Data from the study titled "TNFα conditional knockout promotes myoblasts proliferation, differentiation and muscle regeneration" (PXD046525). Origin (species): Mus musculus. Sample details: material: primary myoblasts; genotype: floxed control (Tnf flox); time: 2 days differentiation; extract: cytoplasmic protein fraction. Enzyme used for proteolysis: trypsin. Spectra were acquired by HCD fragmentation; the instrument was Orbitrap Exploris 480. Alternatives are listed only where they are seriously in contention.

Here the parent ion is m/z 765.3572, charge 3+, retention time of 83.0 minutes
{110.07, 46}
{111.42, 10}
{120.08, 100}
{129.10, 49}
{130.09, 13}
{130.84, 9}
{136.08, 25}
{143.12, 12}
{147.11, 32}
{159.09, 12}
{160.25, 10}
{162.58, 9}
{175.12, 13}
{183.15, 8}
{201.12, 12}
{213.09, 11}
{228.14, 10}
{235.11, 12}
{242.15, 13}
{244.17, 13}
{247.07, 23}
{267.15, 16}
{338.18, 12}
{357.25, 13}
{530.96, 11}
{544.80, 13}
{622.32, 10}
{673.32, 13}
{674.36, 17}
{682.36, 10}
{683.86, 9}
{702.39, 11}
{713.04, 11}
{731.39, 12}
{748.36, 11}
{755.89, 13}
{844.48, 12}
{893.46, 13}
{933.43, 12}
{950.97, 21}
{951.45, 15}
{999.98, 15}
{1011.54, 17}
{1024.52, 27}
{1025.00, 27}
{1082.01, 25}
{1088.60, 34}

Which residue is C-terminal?
Lysine, written K.

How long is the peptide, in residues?
19 residues in total.

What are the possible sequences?
#1 MDFDEFFHHPFLDASTPIK (confident, 99%)

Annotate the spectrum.
120.08 [F immonium] | 129.10 [y(1)-H2O] | 110.07 [H immonium] | 1088.60 [y(10)] | 147.11 [y(1)] | 1024.52 [y(17)^2+] | 1082.01 [y(18)^2+] | 247.07 [b(2)] | 950.97 [y(16)^2+] | 130.09 [y(1)-NH3] | 544.80 [y(10)^2+] | 893.46 [y(15)^2+] | 357.25 [y(3)] | 731.39 [y(7)] | 844.48 [y(8)]